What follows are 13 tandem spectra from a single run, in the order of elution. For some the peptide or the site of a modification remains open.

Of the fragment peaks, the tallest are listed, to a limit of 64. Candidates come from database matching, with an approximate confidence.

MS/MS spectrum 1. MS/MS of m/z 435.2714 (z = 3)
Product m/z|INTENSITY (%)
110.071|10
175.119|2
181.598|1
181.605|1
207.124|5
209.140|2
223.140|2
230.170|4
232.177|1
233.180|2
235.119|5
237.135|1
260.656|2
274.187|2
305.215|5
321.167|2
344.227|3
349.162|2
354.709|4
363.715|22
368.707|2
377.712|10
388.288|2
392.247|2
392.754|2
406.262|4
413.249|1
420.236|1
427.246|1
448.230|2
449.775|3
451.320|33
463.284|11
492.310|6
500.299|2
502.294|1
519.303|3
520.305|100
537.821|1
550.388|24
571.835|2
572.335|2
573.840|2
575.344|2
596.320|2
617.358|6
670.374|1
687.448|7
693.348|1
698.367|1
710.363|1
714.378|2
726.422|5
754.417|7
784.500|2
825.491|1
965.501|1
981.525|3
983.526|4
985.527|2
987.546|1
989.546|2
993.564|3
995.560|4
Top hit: (tmtpro)-TGGPHVK(tmtpro) [99%]
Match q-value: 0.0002 | Protein: Filamin-A (Flna, Q8BTM8) | Precursor neutral mass: 1302.792 Da | Cleavage: one end was not made by the enzyme | Stretches of unproven order: none
Peak labels: 451.320 y1+, 550.388 y2+, 687.448 y3+, 344.227 y3++, 784.500 y4+, 392.754 y4++, 449.775 y6++, 406.262 b1+, 463.284 b2+, 520.305 b3+, 617.358 b4+, 754.417 b5+, 377.712 b5++, 427.246 b6++, 502.294 b3-H2O+, 368.707 b5-H2O++, 492.310 a3+, 726.422 a5+, 207.124 int(PH-CO), 209.140 int(HV-CO), 235.119 int(PH), 237.135 int(HV), 349.162 int(GGPH), 110.071 Imm-H, 305.215 tag ion

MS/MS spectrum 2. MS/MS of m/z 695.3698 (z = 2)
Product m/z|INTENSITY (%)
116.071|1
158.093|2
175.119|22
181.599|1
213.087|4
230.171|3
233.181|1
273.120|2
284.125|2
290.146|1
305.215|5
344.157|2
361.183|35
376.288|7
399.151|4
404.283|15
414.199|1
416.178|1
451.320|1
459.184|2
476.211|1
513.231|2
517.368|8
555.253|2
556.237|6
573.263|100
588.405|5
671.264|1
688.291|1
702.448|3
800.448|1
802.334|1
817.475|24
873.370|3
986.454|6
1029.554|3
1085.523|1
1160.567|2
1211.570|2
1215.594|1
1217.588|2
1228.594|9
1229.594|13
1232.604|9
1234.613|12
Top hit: (tmtpro)-VLANDPDADR [99%]
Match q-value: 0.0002 | Protein: Phosphopentomutase (Pgm2, Q7TSV4) | Precursor neutral mass: 1388.725 Da | Cleavage: one end was not made by the enzyme | Stretches of unproven order: none
Peak labels: 175.119 y1+, 290.146 y2+, 361.183 y3+, 476.211 y4+, 573.263 y5+, 688.291 y6+, 802.334 y7+, 873.370 y8+, 986.454 y9+, 404.283 b1+, 517.368 b2+, 588.405 b3+, 702.448 b4+, 817.475 b5+, 1029.554 b7+, 158.093 y1-NH3+, 273.120 y2-NH3+, 344.157 y3-NH3+, 459.184 y4-NH3+, 555.253 y5-H2O+, 556.237 y5-NH3+, 671.264 y6-NH3+, 800.448 b5-NH3+, 376.288 a1+, 213.087 int(DP), 284.125 int(PDA), 399.151 int(DPDA), 414.199 int(LAND), 305.215 tag ion

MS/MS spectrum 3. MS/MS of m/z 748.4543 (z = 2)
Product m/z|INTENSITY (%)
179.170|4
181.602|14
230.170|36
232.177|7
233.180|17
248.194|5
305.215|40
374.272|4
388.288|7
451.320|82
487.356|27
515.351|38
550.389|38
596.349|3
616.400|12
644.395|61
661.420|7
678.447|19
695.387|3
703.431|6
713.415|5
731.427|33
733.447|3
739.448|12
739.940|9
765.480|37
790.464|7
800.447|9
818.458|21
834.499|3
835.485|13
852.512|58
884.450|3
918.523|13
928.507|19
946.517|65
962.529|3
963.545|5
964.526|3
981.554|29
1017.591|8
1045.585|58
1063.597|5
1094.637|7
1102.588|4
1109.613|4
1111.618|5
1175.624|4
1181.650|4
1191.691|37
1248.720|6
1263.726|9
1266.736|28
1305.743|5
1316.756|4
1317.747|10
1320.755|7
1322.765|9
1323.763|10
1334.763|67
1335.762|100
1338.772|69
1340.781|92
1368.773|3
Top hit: (tmtpro)-PLESSQVK(tmtpro) [99%]
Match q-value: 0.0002 | Protein: TFG protein (Tfg, Q9Z1A1) | Precursor neutral mass: 1494.894 Da | Stretches of unproven order: none
Peak labels: 451.320 y1+, 550.389 y2+, 678.447 y3+, 765.480 y4+, 852.512 y5+, 981.554 y6+, 1094.637 y7+, 515.351 b2+, 644.395 b3+, 731.427 b4+, 818.458 b5+, 946.517 b6+, 1045.585 b7+, 661.420 y3-NH3+, 834.499 y5-H2O+, 835.485 y5-NH3+, 963.545 y6-H2O+, 964.526 y6-NH3+, 713.415 b4-H2O+, 800.447 b5-H2O+, 928.507 b6-H2O+, 374.272 a1+, 487.356 a2+, 616.400 a3+, 703.431 a4+, 790.464 a5+, 918.523 a6+, 1017.591 a7+, 739.448 prec-H2O++, 739.940 prec-NH3++, 305.215 tag ion

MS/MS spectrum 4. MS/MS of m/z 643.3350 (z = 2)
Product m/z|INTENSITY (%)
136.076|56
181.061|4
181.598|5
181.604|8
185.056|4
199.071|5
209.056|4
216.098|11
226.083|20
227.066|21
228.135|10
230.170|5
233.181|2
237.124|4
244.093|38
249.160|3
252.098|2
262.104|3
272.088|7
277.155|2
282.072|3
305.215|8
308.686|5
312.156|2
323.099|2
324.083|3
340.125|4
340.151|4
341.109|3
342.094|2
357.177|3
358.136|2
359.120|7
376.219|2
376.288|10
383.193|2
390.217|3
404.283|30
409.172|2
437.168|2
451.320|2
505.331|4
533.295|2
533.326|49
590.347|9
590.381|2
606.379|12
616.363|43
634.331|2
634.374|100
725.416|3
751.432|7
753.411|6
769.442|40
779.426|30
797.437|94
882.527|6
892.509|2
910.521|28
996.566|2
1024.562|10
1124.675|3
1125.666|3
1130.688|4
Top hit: (tmtpro)-VETYLNEN [98%]
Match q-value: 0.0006 | Protein: Structural maintenance of chromosomes protein 3 (Smc3, Q9CW03) | Precursor neutral mass: 1284.655 Da | Cleavage: one end was not made by the enzyme | Stretches of unproven order: E7-N8
Peak labels: 262.104 y2+, 404.283 b1+, 533.326 b2+, 634.374 b3+, 797.437 b4+, 910.521 b5+, 1024.562 b6+, 244.093 y2-H2O+, 358.136 y3-H2O+, 359.120 y3-NH3+, 616.363 b3-H2O+, 779.426 b4-H2O+, 892.509 b5-H2O+, 376.288 a1+, 505.331 a2+, 606.379 a3+, 769.442 a4+, 882.527 a5+, 996.566 a6+, 634.331 prec-H2O++, 228.135 int(LN), 249.160 int(YL-CO), 277.155 int(YL), 357.177 int(LNE), 136.076 Imm-Y, 305.215 tag ion

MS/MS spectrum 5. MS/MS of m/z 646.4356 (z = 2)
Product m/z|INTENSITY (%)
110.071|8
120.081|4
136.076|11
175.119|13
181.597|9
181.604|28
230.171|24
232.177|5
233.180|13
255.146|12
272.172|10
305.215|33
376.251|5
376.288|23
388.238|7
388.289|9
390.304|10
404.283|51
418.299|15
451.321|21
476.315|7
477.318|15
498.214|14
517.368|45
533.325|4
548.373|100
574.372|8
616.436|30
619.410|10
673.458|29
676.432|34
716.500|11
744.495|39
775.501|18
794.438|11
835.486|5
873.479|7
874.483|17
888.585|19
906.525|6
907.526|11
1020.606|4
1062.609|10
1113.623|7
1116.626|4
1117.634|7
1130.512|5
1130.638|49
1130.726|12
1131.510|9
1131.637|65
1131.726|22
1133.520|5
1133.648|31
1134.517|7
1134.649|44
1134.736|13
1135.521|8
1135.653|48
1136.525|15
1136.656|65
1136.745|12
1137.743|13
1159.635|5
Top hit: (tmtpro)-VLVGAPK(tmtpro) [99%]
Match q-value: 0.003 | Precursor neutral mass: 1290.857 Da | Cleavage: one end was not made by the enzyme | Stretches of unproven order: none
Peak labels: 451.321 y1+, 548.373 y2+, 619.410 y3+, 676.432 y4+, 775.501 y5+, 888.585 y6+, 404.283 b1+, 517.368 b2+, 616.436 b3+, 673.458 b4+, 744.495 b5+, 376.288 a1+, 716.500 a5+, 305.215 tag ion

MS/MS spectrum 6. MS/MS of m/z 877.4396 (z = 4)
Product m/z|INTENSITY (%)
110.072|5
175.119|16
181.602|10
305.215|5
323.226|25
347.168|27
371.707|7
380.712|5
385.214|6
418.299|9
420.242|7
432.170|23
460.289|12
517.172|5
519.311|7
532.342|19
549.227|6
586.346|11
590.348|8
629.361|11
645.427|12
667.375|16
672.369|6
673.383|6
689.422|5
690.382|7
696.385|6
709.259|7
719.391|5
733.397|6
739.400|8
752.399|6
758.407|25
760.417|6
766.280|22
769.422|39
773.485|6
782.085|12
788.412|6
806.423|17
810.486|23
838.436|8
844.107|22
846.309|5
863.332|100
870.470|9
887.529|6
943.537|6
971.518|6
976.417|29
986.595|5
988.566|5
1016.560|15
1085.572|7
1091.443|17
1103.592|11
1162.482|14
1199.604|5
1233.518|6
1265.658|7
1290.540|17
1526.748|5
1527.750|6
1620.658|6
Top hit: (tmtpro)-LNIQNVSLEHK(tmtpro)NSEGAADLPGC(cam)SDGDR at M+2 [60%]; (tmtpro)-LNIQNVSLEHK(tmtpro)N(deam)SEGAADLPGC(cam)SDGDR at M+1 [25%]
A deamidated peptide is hard to tell from a heavier isotope of the unmodified one.
Protein: Pseudouridylate synthase PUS7L (Pus7l, Q8CE46) | Precursor neutral mass: 3505.729 Da (M+2 peak)
Peak labels, assuming the first: 175.119 y1+, 347.168 y3+, 549.227 y5+, 709.259 y6+, 766.280 y7+, 863.332 y8+, 432.170 y8++, 976.417 y9+, 1091.443 y10+, 1162.482 y11+, 1233.518 y12+, 1290.540 y13+, 1620.658 y16+, 418.299 b1+, 532.342 b2+, 645.427 b3+, 773.485 b4+, 887.529 b5+, 986.595 b6+, 846.309 y8-NH3+, 517.172 int(PGC(cam)SD), 110.072 Imm-H, 305.215 tag ion

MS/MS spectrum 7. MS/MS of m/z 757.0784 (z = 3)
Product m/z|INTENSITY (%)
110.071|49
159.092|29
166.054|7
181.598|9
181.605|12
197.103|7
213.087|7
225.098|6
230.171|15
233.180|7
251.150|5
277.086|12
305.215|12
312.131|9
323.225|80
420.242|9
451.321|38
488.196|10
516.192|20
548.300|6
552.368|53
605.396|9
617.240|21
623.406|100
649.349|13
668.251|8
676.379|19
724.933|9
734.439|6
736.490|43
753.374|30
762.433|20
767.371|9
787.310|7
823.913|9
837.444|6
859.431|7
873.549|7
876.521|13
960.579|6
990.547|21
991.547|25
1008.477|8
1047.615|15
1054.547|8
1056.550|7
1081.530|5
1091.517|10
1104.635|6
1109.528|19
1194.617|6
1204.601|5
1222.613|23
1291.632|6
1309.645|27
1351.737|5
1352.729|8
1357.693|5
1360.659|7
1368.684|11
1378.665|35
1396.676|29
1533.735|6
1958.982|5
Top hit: (tmtpro)-Q(-nh3)SMWTSTISSHLATK(tmtpro) [60%]
Precursor neutral mass: 2268.213 Da
Peak labels: 451.321 y1+, 552.368 y2+, 623.406 y3+, 736.490 y4+, 873.549 y5+, 960.579 y6+, 1047.615 y7+, 1008.477 b6+, 1109.528 b7+, 1222.613 b8+, 1309.645 b9+, 1396.676 b10+, 1533.735 b11+, 767.371 b11++, 823.913 b12++, 859.431 b13++, 605.396 y3-H2O+, 1091.517 b7-H2O+, 1204.601 b8-H2O+, 1291.632 b9-H2O+, 1378.665 b10-H2O+, 1081.530 a7+, 1194.617 a8+, 1368.684 a10+, 197.103 int(SH-CO), 225.098 int(SH), 251.150 int(HL), 312.131 int(SSH), 110.071 Imm-H, 159.092 Imm-W, 305.215 tag ion

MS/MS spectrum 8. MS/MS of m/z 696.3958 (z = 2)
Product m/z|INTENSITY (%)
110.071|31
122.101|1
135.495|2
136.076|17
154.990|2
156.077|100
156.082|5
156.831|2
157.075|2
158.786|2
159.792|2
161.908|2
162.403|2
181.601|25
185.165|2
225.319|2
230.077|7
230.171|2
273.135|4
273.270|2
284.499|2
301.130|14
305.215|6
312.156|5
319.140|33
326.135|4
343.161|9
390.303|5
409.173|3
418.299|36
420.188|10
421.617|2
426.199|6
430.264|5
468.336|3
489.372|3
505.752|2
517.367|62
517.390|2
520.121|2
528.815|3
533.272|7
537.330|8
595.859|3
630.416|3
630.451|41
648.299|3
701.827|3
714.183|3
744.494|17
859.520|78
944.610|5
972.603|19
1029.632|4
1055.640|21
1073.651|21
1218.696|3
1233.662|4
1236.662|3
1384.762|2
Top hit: (tmtpro)-LVINDLTYH [99%]
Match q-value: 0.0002 | Protein: Calcium uniporter protein, mitochondrial (Mcu, Q3UMR5) | Precursor neutral mass: 1390.777 Da | Cleavage: one end was not made by the enzyme | Stretches of unproven order: none
Peak labels: 156.077 y1+, 319.140 y2+, 420.188 y3+, 533.272 y4+, 648.299 y5+, 418.299 b1+, 517.367 b2+, 630.451 b3+, 744.494 b4+, 859.520 b5+, 972.603 b6+, 1073.651 b7+, 301.130 y2-H2O+, 1055.640 b7-H2O+, 1218.696 b8-H2O+, 390.303 a1+, 489.372 a2+, 944.610 a6+, 230.077 int(ND), 343.161 int(IND), 110.071 Imm-H, 136.076 Imm-Y, 305.215 tag ion

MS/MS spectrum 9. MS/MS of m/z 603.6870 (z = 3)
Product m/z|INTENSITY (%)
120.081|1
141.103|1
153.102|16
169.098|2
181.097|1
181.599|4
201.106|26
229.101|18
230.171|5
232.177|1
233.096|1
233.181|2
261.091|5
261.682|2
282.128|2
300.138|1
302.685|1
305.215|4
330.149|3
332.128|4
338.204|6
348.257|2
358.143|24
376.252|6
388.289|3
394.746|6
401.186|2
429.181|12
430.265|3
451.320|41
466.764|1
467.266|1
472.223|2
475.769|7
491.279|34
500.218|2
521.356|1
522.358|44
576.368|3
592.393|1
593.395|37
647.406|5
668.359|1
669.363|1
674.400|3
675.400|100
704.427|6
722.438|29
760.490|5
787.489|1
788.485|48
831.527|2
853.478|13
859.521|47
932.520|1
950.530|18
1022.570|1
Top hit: (tmtpro)-ADIALAPMEAAK(tmtpro) [99%]
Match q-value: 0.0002 | Protein: Solute carrier family 25 member 3 (Slc25a3, Q8VEM8) | Precursor neutral mass: 1808.039 Da | Cleavage: one end was not made by the enzyme | Stretches of unproven order: I3-A4
Peak labels: 451.320 y1+, 522.358 y2+, 261.682 y2++, 593.395 y3+, 722.438 y4+, 853.478 y5+, 950.530 y6+, 475.769 y6++, 376.252 b1+, 491.279 b2+, 675.400 b4+, 788.485 b5+, 859.521 b6+, 704.427 y4-H2O+, 932.520 y6-H2O+, 466.764 y6-H2O++, 348.257 a1+, 576.368 a3+, 647.406 a4+, 760.490 a5+, 831.527 a6+, 141.103 int(AP-CO), 169.098 int(AP), 201.106 int(PM-CO), 229.101 int(PM), 233.096 int(ME-CO), 261.091 int(ME), 300.138 int(APM), 332.128 int(MEA), 358.143 int(PME), 429.181 int(APME), 500.218 int(PMEAA), 305.215 tag ion, 467.266 y6-H2O++ M+1

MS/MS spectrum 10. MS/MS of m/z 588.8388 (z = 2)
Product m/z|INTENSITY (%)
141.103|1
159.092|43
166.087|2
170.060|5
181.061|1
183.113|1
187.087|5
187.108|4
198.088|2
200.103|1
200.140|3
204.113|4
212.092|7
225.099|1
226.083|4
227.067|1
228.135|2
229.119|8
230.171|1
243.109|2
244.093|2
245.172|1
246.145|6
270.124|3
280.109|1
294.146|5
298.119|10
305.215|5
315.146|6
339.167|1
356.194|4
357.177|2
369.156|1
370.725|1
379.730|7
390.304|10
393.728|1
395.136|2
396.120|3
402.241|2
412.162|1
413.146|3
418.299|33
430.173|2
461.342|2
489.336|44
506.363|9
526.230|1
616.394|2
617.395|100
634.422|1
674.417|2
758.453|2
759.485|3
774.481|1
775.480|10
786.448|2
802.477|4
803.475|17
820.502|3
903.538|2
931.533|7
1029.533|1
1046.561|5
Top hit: (tmtpro)-IAQWQNL [95%]
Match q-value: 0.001 | Protein: Alpha-2-macroglobulin (A2M, Q7SIH1) | Precursor neutral mass: 1175.663 Da | Cleavage: one end was not made by the enzyme | Stretches of unproven order: N6-L7
Peak labels: 246.145 y2+, 418.299 b1+, 489.336 b2+, 617.395 b3+, 803.475 b4+, 931.533 b5+, 228.135 y2-H2O+, 229.119 y2-NH3+, 356.194 y3-H2O+, 357.177 y3-NH3+, 786.448 b4-NH3+, 390.304 a1+, 461.342 a2+, 775.480 a4+, 903.538 a5+, 200.103 int(AQ), 243.109 int(QN), 315.146 int(QW), 159.092 Imm-W, 305.215 tag ion

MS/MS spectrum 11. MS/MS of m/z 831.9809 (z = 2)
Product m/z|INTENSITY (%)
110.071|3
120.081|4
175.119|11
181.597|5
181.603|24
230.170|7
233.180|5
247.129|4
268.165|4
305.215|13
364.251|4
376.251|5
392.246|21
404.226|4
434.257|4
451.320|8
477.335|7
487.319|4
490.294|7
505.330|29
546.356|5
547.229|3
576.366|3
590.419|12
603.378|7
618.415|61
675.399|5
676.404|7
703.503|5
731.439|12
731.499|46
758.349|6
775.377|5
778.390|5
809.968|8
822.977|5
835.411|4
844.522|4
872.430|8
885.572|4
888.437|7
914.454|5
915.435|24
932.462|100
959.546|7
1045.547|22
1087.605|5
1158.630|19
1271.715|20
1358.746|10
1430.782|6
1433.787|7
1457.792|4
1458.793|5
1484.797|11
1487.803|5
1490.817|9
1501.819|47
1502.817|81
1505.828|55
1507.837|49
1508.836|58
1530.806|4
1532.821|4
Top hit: (tmtpro)-SLLIPGLTC(cam)TQR [99%]
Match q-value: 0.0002 | Protein: Ribonuclease P protein subunit p21 (Rpp21, Q8R040) | Precursor neutral mass: 1661.947 Da | Cleavage: one end was not made by the enzyme | Stretches of unproven order: L7-C9, T10-Q11
Peak labels: 175.119 y1+, 404.226 y3+, 778.390 y6+, 835.411 y7+, 932.462 y8+, 1045.547 y9+, 1158.630 y10+, 1271.715 y11+, 392.246 b1+, 505.330 b2+, 618.415 b3+, 731.499 b4+, 885.572 b6+, 547.229 y4-NH3+, 914.454 y8-H2O+, 915.435 y8-NH3+, 487.319 b2-H2O+, 364.251 a1+, 477.335 a2+, 590.419 a3+, 703.503 a4+, 822.977 prec-H2O++, 268.165 int(IPG), 305.215 tag ion

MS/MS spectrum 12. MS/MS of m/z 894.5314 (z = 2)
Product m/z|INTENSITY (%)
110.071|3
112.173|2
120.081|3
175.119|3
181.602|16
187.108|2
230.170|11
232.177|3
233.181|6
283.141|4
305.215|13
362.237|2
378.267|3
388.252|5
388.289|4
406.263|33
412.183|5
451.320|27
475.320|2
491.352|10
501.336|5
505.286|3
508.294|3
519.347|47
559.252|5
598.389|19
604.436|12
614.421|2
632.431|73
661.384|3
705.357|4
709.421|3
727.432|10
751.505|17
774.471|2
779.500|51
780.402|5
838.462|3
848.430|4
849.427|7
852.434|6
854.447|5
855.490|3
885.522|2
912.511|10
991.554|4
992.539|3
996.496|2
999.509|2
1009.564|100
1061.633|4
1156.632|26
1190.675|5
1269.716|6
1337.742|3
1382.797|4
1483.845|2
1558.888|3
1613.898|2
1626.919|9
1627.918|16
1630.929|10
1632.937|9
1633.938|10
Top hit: (tmtpro)-TLLFPGQEFK(tmtpro) [99%]
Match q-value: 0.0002 | Protein: Methylthioribulose-1-phosphate dehydratase (Apip, Q9WVQ5) | Precursor neutral mass: 1787.048 Da | Cleavage: one end was not made by the enzyme | Stretches of unproven order: none
Peak labels: 451.320 y1+, 598.389 y2+, 727.432 y3+, 855.490 y4+, 912.511 y5+, 1009.564 y6+, 505.286 y6++, 1156.632 y7+, 1269.716 y8+, 1382.797 y9+, 406.263 b1+, 519.347 b2+, 632.431 b3+, 779.500 b4+, 1061.633 b7+, 1190.675 b8+, 1337.742 b9+, 709.421 y3-H2O+, 838.462 y4-NH3+, 991.554 y6-H2O+, 992.539 y6-NH3+, 501.336 b2-H2O+, 614.421 b3-H2O+, 378.267 a1+, 491.352 a2+, 604.436 a3+, 751.505 a4+, 885.522 prec-H2O++, 283.141 int(PGQ), 412.183 int(PGQE), 559.252 int(PGQEF), 120.081 Imm-F, 305.215 tag ion

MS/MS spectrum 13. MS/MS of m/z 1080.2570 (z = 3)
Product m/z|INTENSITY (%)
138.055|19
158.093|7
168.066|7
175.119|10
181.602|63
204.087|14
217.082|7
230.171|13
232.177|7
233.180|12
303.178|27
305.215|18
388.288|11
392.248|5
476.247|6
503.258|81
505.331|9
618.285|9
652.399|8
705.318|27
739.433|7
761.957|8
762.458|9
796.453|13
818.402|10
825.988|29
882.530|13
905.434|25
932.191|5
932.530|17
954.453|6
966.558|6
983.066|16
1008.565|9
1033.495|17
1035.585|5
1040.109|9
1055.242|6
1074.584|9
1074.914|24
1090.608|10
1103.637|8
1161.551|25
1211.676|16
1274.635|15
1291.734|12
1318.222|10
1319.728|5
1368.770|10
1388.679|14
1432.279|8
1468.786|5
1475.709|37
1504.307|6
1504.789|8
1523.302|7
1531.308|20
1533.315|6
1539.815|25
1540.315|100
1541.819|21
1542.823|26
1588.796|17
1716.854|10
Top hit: SEIDNVK(tmtpro)K(tmtpro)QISNLQQSISDAEQR [99%]
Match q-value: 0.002 | Protein: Keratin, type II cytoskeletal 1 (KRT1, P04264) | Precursor neutral mass: 3237.749 Da | Stretches of unproven order: S1-E2, I3-K7, A20-E21
Peak labels: 175.119 y1+, 303.178 y2+, 503.258 y4+, 618.285 y5+, 705.318 y6+, 818.402 y7+, 905.434 y8+, 1033.495 y9+, 1161.551 y10+, 1274.635 y11+, 1388.679 y12+, 1475.709 y13+, 1588.796 y14+, 1716.854 y15+, 217.082 b2+, 1090.608 b7+, 761.957 b8++, 825.988 b9++, 882.530 b10++, 983.066 b12++, 1103.637 b14++, 1468.786 b21++, 158.093 y1-NH3+, 1074.584 prec-NH3+++, 305.215 tag ion, 762.458 b8++ M+1, 1074.914 prec-NH3+++ M+1

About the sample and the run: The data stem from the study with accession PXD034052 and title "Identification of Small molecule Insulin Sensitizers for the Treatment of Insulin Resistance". The biological material was derived from Mus musculus. The sample: multiplex: pooled TMTpro-16plex channels of mixed experimental conditions. The protease used was trypsin. Fragmentation: HCD; instrument: Orbitrap Eclipse.